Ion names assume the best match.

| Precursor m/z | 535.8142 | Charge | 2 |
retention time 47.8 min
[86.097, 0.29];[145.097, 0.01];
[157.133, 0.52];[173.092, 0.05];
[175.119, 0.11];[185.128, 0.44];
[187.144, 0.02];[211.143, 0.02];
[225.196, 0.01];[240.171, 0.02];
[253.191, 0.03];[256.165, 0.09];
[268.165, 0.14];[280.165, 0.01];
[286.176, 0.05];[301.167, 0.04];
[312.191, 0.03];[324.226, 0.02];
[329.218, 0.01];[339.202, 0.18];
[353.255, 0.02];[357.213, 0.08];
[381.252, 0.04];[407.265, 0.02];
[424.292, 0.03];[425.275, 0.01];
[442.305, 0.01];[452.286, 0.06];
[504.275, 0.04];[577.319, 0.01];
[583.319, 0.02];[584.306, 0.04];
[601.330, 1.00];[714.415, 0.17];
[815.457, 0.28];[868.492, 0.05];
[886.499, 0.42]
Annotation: imm. L/I at 86.10 | internal AT-CO at 145.10 | a2 at 157.13 | internal AT at 173.09 | y1 at 175.12 | b2 at 185.13 | internal LP at 211.14 | b3 at 256.17 | internal LAT-H2O at 268.17 | internal LAT at 286.18 | y5^2 at 301.17 | internal TLP at 312.19 | a4 at 329.22 | b4-H2O at 339.20 | b4 at 357.21 | b5-H2O at 452.29 | y4 at 504.28 | y5-H2O at 583.32 | y5-NH3 at 584.31 | y5 at 601.33 | y6 at 714.42 | y7 at 815.46 | y8-H2O at 868.49 | y8 at 886.50
Suggested sequence: ALATLPSLER
Confidence in the match: very strong, 99%
Modified residues: none | Calculated monoisotopic mass: 1069.6132 Da | Error: +0.6 ppm | Share of listed intensity explained: 94% | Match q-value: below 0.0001 | Protein: Conserved oligomeric Golgi complex subunit 5 (SMACR_07579, A0A8S9A316) | Position in protein: 306-315 | Protein's organism: Sordaria macrospora | Measured neutral mass: 1069.614 Da | Residues whose order the peaks leave open: A1-L2, S7-E9

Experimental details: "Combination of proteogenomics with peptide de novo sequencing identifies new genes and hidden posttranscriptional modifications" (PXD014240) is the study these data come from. The sample analysed here came from Sordaria macrospora. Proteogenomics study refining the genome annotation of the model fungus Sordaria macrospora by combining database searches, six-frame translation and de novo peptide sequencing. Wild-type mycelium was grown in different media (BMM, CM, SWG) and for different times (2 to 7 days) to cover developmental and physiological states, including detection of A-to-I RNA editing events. The sample: strain: R19027 (wild type); genotype: wild type; genome: PRJNA391581; material: mycelium; time: 7 days; medium: BMM liquid medium; method: trypsin digestion, pH 8. The digest was prepared with trypsin.